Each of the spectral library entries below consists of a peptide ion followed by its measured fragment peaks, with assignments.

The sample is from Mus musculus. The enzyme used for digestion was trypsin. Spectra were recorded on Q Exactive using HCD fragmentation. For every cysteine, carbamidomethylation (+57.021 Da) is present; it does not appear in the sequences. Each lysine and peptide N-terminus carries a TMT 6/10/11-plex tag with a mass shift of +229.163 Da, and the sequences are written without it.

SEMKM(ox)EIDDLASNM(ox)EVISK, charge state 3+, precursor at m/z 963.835
1334.646   5.2 / 1332.635   5.6 / 1303.185   4.8 / 1159.654   6.4 (y9-CH4SO) / 1088.614   13.5 (y8-CH4SO) / 1044.020   7.6
1001.592   7.5 / 938.485   13.2 / 937.984   9.5 / 934.543   6.1 (b4) / 929.479   4.7 / 921.503   13.5
921.170   4.8 / 915.490   8.4 / 887.543   12.7 (y6-CH4SO) / 871.957   7.7 / 869.444   5.1 (b11 2+) / 837.445   23.1
834.929   7.3 / 804.501   21.2 (y5) / 801.926   28.1 / 787.930   5.2 / 786.494   6.2 (y5-H2O) / 777.382   22.8 (b9 2+)
745.385   92.6 / 744.884   4.9 / 736.879   5.5 / 736.378   5.3 / 719.868   10.4 (b8 2+) / 696.879   5.0
688.371   36.6 / 687.868   34.6 / 687.404   5.4 / 675.460   30.6 (y4) / 630.858   9.3 / 630.360   9.1
605.815   8.2 (b6 2+) / 576.392   70.8 (y3) / 573.815   24.9 / 559.818   6.2 / 523.821   13.1 / 523.319   9.7
509.295   8.2 / 467.776   10.1 (b4 2+) / 463.308   91.4 (y2) / 453.778   11.5 / 446.245   18.3 (b2) / 445.298   6.2 (y2-H2O)
418.249   9.8 (a2) / 376.276   57.8 (y1) / 317.203   5.4 (b1) / 313.244   5.2 / 301.244   7.3 / 277.086   6.6
262.086   4.9 / 230.170   100.0 (intact tag) / 229.119   5.0 / 188.160   6.2 / 186.153   6.3 / 181.061   6.0
176.160   8.0 / 175.156   5.0 / 175.119   7.3 / 110.072   7.4
Confidence: 0.98

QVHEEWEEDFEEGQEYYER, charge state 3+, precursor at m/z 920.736
1350.562   6.9 (y10 isotope) / 1349.559   6.3 (y10) / 1202.501   6.9 (y9) / 1073.456   17.8 (y8) / 1056.439   6.3 / 1038.516   7.4 (b6)
944.411   29.9 (y7) / 852.441   36.2 (b5) / 824.909   10.1 / 824.448   6.4 (a5) / 759.329   10.3 (y5) / 746.498   17.8
723.399   34.9 (b4) / 706.821   20.9 (b9 2+ isotope) / 706.321   17.9 (b9 2+) / 697.315   8.2 (b9-H2O 2+) / 689.475   8.2 / 648.808   8.3 (b8 2+)
630.288   22.6 (y4) / 594.356   59.0 (b3) / 584.285   29.7 (b7 2+) / 566.361   13.8 (a3) / 561.274   10.5 / 519.763   20.9 (b6 2+)
505.766   14.6 / 497.769   24.1 / 496.762   7.9 / 489.360   11.5 / 476.238   27.1 / 467.225   15.2 (y3)
457.297   100.0 (b2) / 429.302   22.7 (a2) / 426.724   89.5 (b5 2+) / 412.727   21.5 / 376.276   32.7 / 362.203   68.0 (b4 2+)
358.229   97.0 (b1) / 356.108   9.5 / 348.205   11.7 / 330.234   20.6 (a1) / 316.129   14.6 (EW internal) / 304.161   11.7 (y2)
299.104   8.9 / 298.119   11.8 (EW-H2O internal) / 297.682   72.5 (b3 2+) / 293.113   6.8 (EY internal) / 283.684   79.9 / 277.118   8.2 (FE internal)
270.124   9.0 / 259.092   14.4 (EE internal) / 249.124   6.6 (FE-CO internal) / 241.082   27.8 (EE-H2O internal) / 235.108   8.5 / 230.170   60.6 (intact tag)
176.160   7.0 / 175.119   36.9 (y1) / 170.060   18.5 / 169.061   6.4 / 159.092   47.3 (immonium W) / 136.076   16.7 (immonium Y)
132.081   10.2 / 120.081   46.0 (immonium F) / 110.072   60.4 (immonium H) / 102.055   15.3 (immonium E)
Confidence: 0.99

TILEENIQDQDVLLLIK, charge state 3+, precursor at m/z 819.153
1285.686   2.4 (b9) / 1170.657   6.7 (b8) / 1042.599   18.9 (b7) / 929.515   37.3 (b6) / 912.491   2.9 (b6-NH3) / 911.505   2.4 (b6-H2O)
901.516   2.5 (a6) / 828.612   9.1 (y5) / 815.471   15.4 (b5) / 765.387   2.8 / 756.380   2.7 / 715.528   19.4 (y4)
686.429   23.7 (b4) / 602.444   41.7 (y3) / 600.262   2.5 / 577.319   2.4 / 557.386   20.5 (b3) / 521.804   5.0
489.360   87.5 (y2) / 488.358   2.3 / 487.179   8.3 (QDQD internal) / 470.148   5.0 / 469.168   11.1 / 452.142   3.1
444.302   15.2 (b2) / 416.307   2.3 (a2) / 386.261   2.5 / 376.276   100.0 (y1) / 375.273   3.3 / 372.152   2.7 (QDQ internal)
359.249   2.6 (y1-NH3) / 359.120   13.7 (DQD internal) / 359.029   3.3 / 355.125   7.5 / 354.141   4.9 / 343.162   2.4 (QDV internal)
342.093   8.3 / 331.253   2.9 / 331.218   6.1 (b1) / 324.083   2.5 / 299.062   6.0 / 282.072   3.0
248.181   2.6 / 244.093   24.0 (EN internal) / 242.150   2.9 (IQ internal) / 241.082   2.4 / 230.170   23.8 (intact tag) / 228.135   2.3 (NI internal)
227.176   5.7 (IL internal) / 227.066   12.7 / 226.082   12.6 (EN-H2O internal) / 215.103   2.5 (DV internal) / 213.160   3.1 (VL internal) / 209.056   3.2
200.140   2.7 (NI-CO internal) / 199.181   7.0 (IL-CO internal) / 198.088   2.4 / 187.108   3.8 (DV-CO internal) / 181.061   5.2 / 136.076   2.7
133.061   3.5 / 120.081   3.0 / 102.055   3.3 (immonium E) / 101.071   3.4 (immonium Q)
Confidence: 0.99